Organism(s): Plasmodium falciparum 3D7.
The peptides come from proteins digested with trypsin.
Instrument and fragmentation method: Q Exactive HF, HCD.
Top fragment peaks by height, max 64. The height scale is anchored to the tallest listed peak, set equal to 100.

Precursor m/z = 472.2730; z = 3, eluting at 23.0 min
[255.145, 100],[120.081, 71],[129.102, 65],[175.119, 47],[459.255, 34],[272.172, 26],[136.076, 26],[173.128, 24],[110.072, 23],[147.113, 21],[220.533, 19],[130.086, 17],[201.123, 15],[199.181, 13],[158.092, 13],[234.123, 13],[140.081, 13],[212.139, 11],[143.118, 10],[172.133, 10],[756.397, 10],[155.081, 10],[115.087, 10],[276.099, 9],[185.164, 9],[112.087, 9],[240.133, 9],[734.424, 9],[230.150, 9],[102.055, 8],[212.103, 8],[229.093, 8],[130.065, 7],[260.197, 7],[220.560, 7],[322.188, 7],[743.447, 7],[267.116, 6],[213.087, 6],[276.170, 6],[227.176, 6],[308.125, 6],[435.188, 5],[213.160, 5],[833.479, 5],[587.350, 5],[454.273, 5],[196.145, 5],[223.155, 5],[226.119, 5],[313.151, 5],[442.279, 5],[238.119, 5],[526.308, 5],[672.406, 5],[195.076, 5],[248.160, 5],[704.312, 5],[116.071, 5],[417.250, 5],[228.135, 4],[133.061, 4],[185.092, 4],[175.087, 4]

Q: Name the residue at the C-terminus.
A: It is lysine (K).

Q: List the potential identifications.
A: NPGTVLVFKPNTK
Probability correct: 99%

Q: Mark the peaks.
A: F immonium = 120.081 | y1-H2O = 129.102 | y4 = 459.255 | y1 = 147.113 | y1-NH3 = 130.086 | y6 = 734.424 | y2-H2O = 230.150 | b2 = 212.103 | y7 = 833.479 | y5 = 587.350 | int PNT = 313.151 | b2-NH3 = 195.076 | y2 = 248.160 | y2-NH3++ = 116.071 | y7++ = 417.250

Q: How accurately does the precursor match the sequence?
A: By calculation the m/z is 472.2733, which means an error of -0.6 ppm.

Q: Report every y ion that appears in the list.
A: y1, y2, y4, y5, y6 and y7.

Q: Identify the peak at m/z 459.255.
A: Identity of m/z 459.255: y4 - the last 4 residues (PNTK), charge 1+.

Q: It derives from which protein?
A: T-complex protein 1 subunit gamma (PF3D7_1229500, Q8I5C4), residues 4 to 16.